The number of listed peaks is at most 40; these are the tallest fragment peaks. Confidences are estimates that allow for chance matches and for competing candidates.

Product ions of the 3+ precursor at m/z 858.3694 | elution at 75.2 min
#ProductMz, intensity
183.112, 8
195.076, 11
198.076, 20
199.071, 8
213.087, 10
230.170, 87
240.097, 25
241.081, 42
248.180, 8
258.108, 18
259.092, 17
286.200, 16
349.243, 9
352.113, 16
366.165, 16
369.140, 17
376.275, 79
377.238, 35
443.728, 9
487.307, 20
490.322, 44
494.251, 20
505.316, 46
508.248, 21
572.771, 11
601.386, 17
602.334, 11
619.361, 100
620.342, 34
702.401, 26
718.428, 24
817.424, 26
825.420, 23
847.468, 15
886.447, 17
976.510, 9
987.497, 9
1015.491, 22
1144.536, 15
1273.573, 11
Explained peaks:
376.275,y1 +K[TMT6plex]
505.316,y2 +E
718.428,y4 +VN
847.468,y5 +E
976.510,y6 +E
377.238,b1 +[TMT6plex]-F
490.322,b2 +L
619.361,b3 +E
487.307,y2-H2O
602.334,y3-NH3
702.401,b4-H3PO4
817.424,b5-H3PO4
349.243,a1
240.097,int. EQ-H2O
241.081,int. EE-H2O
258.108,int. EQ
259.092,int. EE
230.170,whole tag
Call: [TMT6plex]-FLET[Phospho]DS[Phospho]EEEQEEVNEK[TMT6plex] (prob. 99%)
Mods: a TMT 6/10/11-plex tag on the N-terminus, phosphorylation on T4, phosphorylation on S6 and a TMT 6/10/11-plex tag on K16
Monoisotopic mass: 2572.0913 Da
Mass error: -1.9 ppm
Share of listed intensity explained: 65%
From protein: Nucleolar protein 8 (NOL8, Q76FK4)
Protein positions: 885-900
Species: Homo sapiens
Precursor neutral mass: 2572.086 Da
Order not fixed by the main ion series: T4-Q10, V13-N14

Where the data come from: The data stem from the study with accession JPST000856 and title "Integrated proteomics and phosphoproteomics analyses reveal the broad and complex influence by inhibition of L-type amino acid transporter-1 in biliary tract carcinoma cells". Sample organism: Homo sapiens. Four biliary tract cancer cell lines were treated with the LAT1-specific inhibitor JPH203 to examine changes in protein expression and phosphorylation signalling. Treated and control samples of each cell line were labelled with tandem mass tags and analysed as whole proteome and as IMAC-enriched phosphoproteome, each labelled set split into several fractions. Sample details: strain: KKU-100; material: biliary tract cancer cells; extract: IMAC phosphopeptide enrichment. The proteins were cleaved with trypsin. The measurements were made on Q Exactive.